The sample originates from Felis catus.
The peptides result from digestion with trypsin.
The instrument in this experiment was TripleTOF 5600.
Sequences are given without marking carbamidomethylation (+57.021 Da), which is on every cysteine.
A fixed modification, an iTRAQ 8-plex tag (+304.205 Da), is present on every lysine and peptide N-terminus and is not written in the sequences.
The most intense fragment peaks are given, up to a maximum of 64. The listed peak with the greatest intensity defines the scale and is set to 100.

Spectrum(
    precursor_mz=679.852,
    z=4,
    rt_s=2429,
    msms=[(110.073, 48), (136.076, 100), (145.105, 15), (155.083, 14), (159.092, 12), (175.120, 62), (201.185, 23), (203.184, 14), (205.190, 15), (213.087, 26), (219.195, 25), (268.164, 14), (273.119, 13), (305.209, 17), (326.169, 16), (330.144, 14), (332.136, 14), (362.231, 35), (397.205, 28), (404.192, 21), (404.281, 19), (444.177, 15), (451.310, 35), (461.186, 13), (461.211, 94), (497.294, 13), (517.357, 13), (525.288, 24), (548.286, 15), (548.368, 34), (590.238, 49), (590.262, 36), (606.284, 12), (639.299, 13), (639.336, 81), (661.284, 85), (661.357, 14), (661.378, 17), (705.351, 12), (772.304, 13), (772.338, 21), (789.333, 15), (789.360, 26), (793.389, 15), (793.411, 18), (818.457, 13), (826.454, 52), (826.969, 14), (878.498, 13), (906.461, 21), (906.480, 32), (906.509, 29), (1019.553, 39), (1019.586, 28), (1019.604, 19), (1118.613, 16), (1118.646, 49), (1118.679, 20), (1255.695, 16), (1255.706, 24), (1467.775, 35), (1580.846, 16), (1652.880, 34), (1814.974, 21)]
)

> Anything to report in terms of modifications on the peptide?
No, nothing to report.

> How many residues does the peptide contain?
Its length is 23 residues.

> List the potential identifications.
GYNPGLLVHPDLAYLQAEGGGDR, probability 0.99

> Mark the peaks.
175.120	y1
404.192	y4
461.211	y5
590.262	y6
661.284	y7
789.360	y8
362.231	b1
525.288	b2
639.336	b3
793.411	b5
906.509	b6
1019.586	b7
1118.646	b8
1255.706	b9
1467.775	b11
1580.846	b12
826.454	b13++
1814.974	b14
273.119	y2-NH3
330.144	y3-NH3
444.177	y5-NH3
1019.553	b16-H2O++
497.294	a2
878.498	a6
213.087	int PD
268.164	int PGL
326.169	int PDL
397.205	int PDLA
110.073	Imm-H
136.076	Imm-Y

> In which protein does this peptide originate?
Nuclear factor NF-kappa-B p105 subunit (NFKB1, A0ABI7YP10), residues 164 to 186; number of other genes with the same peptide: 1.

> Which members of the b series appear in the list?
b1, b2, b3, b5, b6, b7, b8, b9, b11, b12, b13 and b14.

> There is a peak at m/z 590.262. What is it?
What appears at m/z 590.262 is y6, namely the last 6 residues (EGGGDR), charge 1+.